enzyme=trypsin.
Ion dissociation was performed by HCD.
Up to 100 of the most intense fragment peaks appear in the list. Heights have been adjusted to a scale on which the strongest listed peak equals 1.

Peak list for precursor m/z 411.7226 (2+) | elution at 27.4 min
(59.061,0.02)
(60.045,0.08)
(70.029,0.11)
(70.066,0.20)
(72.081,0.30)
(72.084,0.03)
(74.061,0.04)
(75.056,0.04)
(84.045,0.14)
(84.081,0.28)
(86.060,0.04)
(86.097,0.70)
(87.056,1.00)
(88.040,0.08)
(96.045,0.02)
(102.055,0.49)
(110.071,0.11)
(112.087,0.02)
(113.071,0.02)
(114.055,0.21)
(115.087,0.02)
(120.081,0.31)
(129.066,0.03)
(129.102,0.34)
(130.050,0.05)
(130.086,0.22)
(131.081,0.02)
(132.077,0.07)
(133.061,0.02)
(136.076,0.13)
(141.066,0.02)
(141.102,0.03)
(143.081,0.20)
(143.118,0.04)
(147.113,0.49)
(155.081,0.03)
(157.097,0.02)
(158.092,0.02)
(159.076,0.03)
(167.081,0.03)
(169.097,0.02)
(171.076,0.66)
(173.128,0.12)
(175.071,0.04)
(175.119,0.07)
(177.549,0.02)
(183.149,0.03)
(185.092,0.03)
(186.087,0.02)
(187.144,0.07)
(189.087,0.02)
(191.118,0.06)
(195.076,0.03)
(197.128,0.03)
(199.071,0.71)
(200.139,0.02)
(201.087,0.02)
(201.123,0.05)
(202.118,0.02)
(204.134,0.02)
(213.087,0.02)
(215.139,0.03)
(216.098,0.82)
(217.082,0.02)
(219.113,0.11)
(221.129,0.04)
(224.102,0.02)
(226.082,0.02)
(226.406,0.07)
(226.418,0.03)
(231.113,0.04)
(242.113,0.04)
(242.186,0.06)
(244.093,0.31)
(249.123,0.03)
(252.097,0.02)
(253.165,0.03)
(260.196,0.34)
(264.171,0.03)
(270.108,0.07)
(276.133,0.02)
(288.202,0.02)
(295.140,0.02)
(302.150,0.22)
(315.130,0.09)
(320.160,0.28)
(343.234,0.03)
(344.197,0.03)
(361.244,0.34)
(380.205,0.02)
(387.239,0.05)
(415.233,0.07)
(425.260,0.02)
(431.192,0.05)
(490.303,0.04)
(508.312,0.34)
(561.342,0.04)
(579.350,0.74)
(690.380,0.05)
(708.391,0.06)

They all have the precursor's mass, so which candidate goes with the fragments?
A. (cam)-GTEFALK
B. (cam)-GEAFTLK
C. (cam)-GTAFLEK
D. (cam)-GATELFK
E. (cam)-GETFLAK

B
Per candidate, the matched b and y ions number 4 for A, 8 for B, 3 for C, 3 for D and 4 for E.

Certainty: probable, 85%
Ions assigned: 147.113 y1; 260.196 y2; 361.244 y3; 508.312 y4; 579.350 y5; 708.391 y6; 244.093 b2; 315.130 b3; 129.102 y1-H2O; 130.086 y1-NH3; 242.186 y2-H2O; 343.234 y3-H2O; 490.303 y4-H2O; 561.342 y5-H2O; 690.380 y6-H2O; 226.082 b2-H2O; 87.056 a1; 216.098 a2; 187.144 internal-TL-CO; 191.118 internal-AF-CO; 197.128 internal-TL-H2O; 201.087 internal-EA; 215.139 internal-TL; 219.113 internal-AF; 221.129 internal-FT-CO; 231.113 internal-FT-H2O; 249.123 internal-FT; 302.150 internal-AFT-H2O; 320.160 internal-AFT; 74.061 immonium T; 84.045 immonium E-H2O; 84.081 immonium K-NH3; 86.097 immonium L/I; 102.055 immonium E; 120.081 immonium F